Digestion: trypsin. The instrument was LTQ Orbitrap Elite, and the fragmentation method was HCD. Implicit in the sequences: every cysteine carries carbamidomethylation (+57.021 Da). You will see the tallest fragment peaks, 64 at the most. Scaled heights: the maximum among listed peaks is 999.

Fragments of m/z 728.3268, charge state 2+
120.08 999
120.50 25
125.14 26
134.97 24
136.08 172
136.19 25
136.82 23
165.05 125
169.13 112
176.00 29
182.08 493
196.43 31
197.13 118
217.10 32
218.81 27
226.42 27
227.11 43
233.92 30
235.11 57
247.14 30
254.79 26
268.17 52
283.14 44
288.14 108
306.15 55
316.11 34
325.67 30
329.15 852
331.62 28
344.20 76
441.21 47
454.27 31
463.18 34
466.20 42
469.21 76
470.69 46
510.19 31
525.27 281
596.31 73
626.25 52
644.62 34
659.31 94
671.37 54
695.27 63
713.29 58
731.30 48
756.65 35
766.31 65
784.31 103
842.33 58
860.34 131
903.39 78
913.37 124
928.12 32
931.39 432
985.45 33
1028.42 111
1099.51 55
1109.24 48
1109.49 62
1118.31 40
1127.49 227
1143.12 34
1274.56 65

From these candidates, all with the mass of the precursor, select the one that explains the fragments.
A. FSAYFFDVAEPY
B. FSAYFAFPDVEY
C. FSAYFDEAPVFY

Answer: C
Matching the b and y ions to the spectrum gives 5 for A, 5 for B and 13 for C.

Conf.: 0.99
Ions assigned: {"y1": 182.08, "y2": 329.15, "y4": 525.27, "y5": 596.31, "b2": 235.11, "b3": 306.15, "b4": 469.21, "b6": 731.30, "b7": 860.34, "b8": 931.39, "b9": 1028.42, "b10": 1127.49, "b11": 1274.56, "b2-H2O": 217.10, "b3-H2O": 288.14, "b6-H2O": 713.29, "b7-H2O": 842.33, "b8-H2O": 913.37, "b10-H2O": 1109.49, "a4": 441.21, "a8": 903.39, "a10": 1099.51, "internal PV-CO": 169.13, "internal PV": 197.13, "internal VF": 247.14, "internal APV": 268.17, "internal DEA": 316.11, "internal FDEA": 463.18, "imm. F": 120.08, "imm. Y": 136.08}